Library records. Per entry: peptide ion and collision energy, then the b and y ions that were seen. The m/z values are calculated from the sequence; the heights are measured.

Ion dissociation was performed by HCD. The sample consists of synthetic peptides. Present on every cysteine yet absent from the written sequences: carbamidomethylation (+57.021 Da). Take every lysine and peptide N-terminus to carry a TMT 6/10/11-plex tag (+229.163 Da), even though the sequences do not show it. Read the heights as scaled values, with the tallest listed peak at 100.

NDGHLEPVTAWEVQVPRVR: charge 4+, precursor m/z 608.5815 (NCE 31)
pk 175.119 7 <y1>
pk 327.164 43 <b4 2+>
pk 383.706 21 <b5 2+>
pk 427.272 5 <y7 2+>
pk 448.227 50 <b6 2+>
pk 459.240 10 <b2>
pk 496.754 5 <b7 2+>
pk 512.960 10 <y13 3+>
pk 516.262 10 <b3>
pk 527.341 2 <y4>
pk 546.288 2 <b8 2+>
pk 584.833 7 <y9 2+>
pk 620.352 10 <y10 2+>
pk 632.330 2 <b10 2+>
pk 653.320 19 <b4>
pk 658.362 5 <y17 3+>
pk 670.875 33 <y11 2+>
pk 720.410 12 <y12 2+>
pk 725.370 2 <b11 2+>
pk 766.405 5 <b5>
pk 768.936 100 <y13 2+>
pk 789.891 2 <b12 2+>
pk 833.457 26 <y14 2+>
pk 889.999 10 <y15 2+>
pk 895.447 14 <b6>
pk 958.529 5 <y16 2+>

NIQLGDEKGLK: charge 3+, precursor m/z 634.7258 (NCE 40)
pk 344.213 100 <b1>
pk 376.276 43 <y1>
pk 452.323 17 <y4 2+>
pk 457.297 38 <b2>
pk 489.360 9 <y2>
pk 516.845 48 <y5 2+>
pk 546.381 30 <y3>
pk 574.358 3 <y6 2+>
pk 585.356 40 <b3>
pk 602.869 9 <y7 2+>
pk 659.411 8 <y8 2+>
pk 678.898 4 <b8 2+>
pk 698.440 10 <b4>
pk 707.409 3 <b9 2+>
pk 723.440 6 <y9 2+>
pk 755.461 4 <b5>
pk 763.951 2 <b10 2+>
pk 779.982 4 <y10 2+>
pk 870.488 21 <b6>
pk 903.639 2 <y4>
pk 999.531 3 <b7>
pk 1032.682 1 <y5>
pk 1204.730 4 <y7>
pk 1317.814 1 <y8>

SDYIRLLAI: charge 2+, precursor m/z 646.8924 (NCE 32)
pk 132.102 10 <y1>
pk 203.139 25 <y2>
pk 316.223 2 <y3>
pk 317.202 15 <b1>
pk 429.307 2 <y4>
pk 432.229 100 <b2>
pk 432.742 64 <b5 2+>
pk 488.795 4 <y8 2+>
pk 489.285 20 <b6 2+>
pk 545.827 56 <b7 2+>
pk 581.345 82 <b8 2+>
pk 585.408 7 <y5>
pk 595.292 37 <b3>
pk 698.492 7 <y6>
pk 708.377 12 <b4>
pk 861.556 54 <y7>
pk 976.583 10 <y8>
pk 1090.646 1 <b7>

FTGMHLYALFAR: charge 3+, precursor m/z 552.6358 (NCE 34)
pk 175.119 8 <y1>
pk 246.156 2 <y2>
pk 393.224 7 <y3>
pk 402.207 100 <b5 2+>
pk 458.749 28 <b6 2+>
pk 478.286 1 <b2>
pk 495.780 9 <y8 2+>
pk 506.309 12 <y4>
pk 535.308 17 <b3>
pk 540.281 11 <b7 2+>
pk 575.799 11 <b8 2+>
pk 577.346 35 <y5>
pk 632.341 3 <b9 2+>
pk 640.334 2 <y11 2+>
pk 666.348 80 <b4>
pk 740.409 73 <y6>
pk 803.407 11 <b5>
pk 853.493 28 <y7>
pk 990.552 1 <y8>

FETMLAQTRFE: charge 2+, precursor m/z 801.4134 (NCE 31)
pk 148.060 4 <y1>
pk 295.129 21 <y2>
pk 377.239 43 <b1>
pk 451.230 7 <y3>
pk 506.281 55 <b2>
pk 552.278 10 <y4>
pk 607.329 19 <b3>
pk 654.353 100 <b9 2+>
pk 680.336 9 <y5>
pk 727.887 45 <b10 2+>
pk 738.369 38 <b4>
pk 751.373 26 <y6>
pk 851.453 43 <b5>
pk 864.457 17 <y7>
pk 922.491 29 <b6>
pk 995.498 13 <y8>
pk 1050.549 17 <b7>
pk 1096.546 29 <y9>
pk 1151.597 6 <b8>
pk 1225.588 24 <y10>

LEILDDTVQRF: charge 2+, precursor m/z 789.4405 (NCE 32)
pk 166.086 2 <y1>
pk 322.187 6 <y2>
pk 343.254 34 <b1>
pk 450.246 5 <y3>
pk 472.297 57 <b2>
pk 549.314 4 <y4>
pk 585.381 32 <b3>
pk 618.317 7 <y10 2+>
pk 650.362 100 <y5>
pk 698.465 23 <b4>
pk 706.901 32 <b10 2+>
pk 765.389 72 <y6>
pk 813.492 69 <b5>
pk 880.416 13 <y7>
pk 928.519 71 <b6>
pk 993.500 16 <y8>
pk 1029.567 22 <b7>
pk 1106.584 17 <y9>
pk 1128.635 13 <b8>
pk 1235.627 22 <y10>
pk 1256.694 6 <b9>

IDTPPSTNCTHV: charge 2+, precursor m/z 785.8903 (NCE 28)
pk 255.145 100 <y2>
pk 343.254 17 <b1>
pk 356.193 21 <y3>
pk 458.281 76 <b2>
pk 516.224 10 <y4>
pk 559.329 66 <b3>
pk 630.266 7 <y5>
pk 727.351 46 <b11 2+>
pk 840.466 10 <b6>
pk 941.514 7 <b7>
pk 1012.452 26 <y9>
pk 1055.557 9 <b8>
pk 1113.499 16 <y10>
pk 1215.588 12 <b9>
pk 1228.526 10 <y11>
pk 1316.635 30 <b10>